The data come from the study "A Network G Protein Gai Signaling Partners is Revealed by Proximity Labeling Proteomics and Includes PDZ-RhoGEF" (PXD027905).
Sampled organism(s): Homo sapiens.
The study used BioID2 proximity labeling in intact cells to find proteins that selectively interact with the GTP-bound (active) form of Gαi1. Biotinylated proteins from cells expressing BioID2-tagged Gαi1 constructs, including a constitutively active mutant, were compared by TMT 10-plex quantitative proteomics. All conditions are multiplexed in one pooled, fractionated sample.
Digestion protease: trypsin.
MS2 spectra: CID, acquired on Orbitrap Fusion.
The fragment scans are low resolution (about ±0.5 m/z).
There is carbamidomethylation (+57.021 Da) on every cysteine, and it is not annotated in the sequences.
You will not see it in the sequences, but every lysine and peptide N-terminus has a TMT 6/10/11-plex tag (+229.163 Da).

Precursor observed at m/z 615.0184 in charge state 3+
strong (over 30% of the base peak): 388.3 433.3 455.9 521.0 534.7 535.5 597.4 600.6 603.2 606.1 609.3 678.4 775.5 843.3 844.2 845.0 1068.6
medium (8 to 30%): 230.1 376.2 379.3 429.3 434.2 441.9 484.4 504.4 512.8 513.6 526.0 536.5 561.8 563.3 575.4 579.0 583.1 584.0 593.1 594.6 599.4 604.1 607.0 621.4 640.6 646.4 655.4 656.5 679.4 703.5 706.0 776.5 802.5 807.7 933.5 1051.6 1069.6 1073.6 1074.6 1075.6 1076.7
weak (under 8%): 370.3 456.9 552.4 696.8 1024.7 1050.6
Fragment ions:
* 376.2 = y1 +K
* 433.3 = y2 +G
* 621.4 = y4 +ST
* 678.4 = y5 +G
* 775.5 = y6 +P
* 388.3 = y6++
* 933.5 = y8 +GT
* 455.9 = b6++
* 484.4 = b7++ +G
* 1068.6 = b8 +T
* 534.7 = b8++
* 655.4 = b11++ +PGS
* 706.0 = b12++ +T
* 1050.6 = b8-H2O
* 526.0 = b8-H2O++
* 646.4 = b11-H2O++
* 696.8 = b12-H2O++
* 609.3 = precursor-H2O+++
* 679.4 = y5 isotope
* 776.5 = y6 isotope
* 1069.6 = b8 isotope
Best candidate: VRPQAEGTPGSTGK, almost certain
PTMs: only the fixed ones | Calculated monoisotopic mass: 1842.0365 Da | Precursor error: -1.7 ppm | Intensity explained: 47% | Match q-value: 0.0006 | Protein: Activity-dependent neuroprotector homeobox protein 2 (ADNP2, Q6IQ32) | Residues: 859-872 | Organism: Homo sapiens | Residues the ladder does not order: V1-E6